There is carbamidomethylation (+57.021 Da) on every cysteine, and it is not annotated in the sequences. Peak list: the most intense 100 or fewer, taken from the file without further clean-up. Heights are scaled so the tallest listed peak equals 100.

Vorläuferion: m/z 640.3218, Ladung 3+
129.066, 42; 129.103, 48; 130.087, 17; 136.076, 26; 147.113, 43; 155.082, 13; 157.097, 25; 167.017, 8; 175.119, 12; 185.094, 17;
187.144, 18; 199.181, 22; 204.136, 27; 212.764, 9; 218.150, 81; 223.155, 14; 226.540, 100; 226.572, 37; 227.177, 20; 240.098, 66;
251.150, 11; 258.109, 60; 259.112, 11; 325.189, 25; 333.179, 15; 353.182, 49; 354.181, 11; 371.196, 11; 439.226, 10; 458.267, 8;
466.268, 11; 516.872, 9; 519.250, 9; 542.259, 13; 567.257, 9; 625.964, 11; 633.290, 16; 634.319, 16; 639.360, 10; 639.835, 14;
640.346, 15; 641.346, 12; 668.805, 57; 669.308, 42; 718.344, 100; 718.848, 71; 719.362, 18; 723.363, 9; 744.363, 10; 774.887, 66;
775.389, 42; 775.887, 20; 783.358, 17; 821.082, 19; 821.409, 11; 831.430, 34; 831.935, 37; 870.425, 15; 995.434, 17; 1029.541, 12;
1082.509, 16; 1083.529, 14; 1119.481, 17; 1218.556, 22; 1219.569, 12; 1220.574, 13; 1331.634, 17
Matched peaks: y1 = 147.113 | y2 = 218.150 | y3 = 333.179 | y7 = 783.358 | y9 = 995.434 | y11(2+) = 633.290 | y12(2+) = 668.805 | y13(2+) = 718.344 | y14(2+) = 774.887 | y15(2+) = 831.430 | b2 = 258.109 | b3 = 371.196 | y1-18 = 129.103 | y1-17 = 130.087 | b2-18 = 240.098 | b3-18 = 353.182 | b4-18 = 466.268 | p-18(3+) = 634.319 | int II-28 = 199.181 | int II = 227.177 | immonium Y = 136.076 | b2+i = 259.112 | y12(2+)+i = 669.308 | y13(2+)+i = 718.848 | y14(2+)+i = 775.389 | y14(2+)+2i = 775.887 | y15(2+)+i = 831.935
Candidate: EQIIVANRPDSYAEDAK 0.99
PTMs: none | Elemental formula: C82H131N23O30 | Theoretical neutral mass: 1917.9432 Da | Precursor error: +0.2 ppm | Protein match: Acetohydroxy-acid reductoisomerase (FOMPIDRAFT_1028183, S8G0C6) | Observed mass: 1917.944 Da | Peptide ends: one end was not made by the enzyme | Order not shown by the fragments: E1-Q2, N7-R8, P9-D10, S11-E14

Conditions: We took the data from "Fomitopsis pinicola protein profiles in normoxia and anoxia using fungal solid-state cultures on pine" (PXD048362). In terms of species, the sample is from Fomitopsis pinicola. Proteins were proteolysed with trypsin. Source instrument: Orbitrap Exploris 480.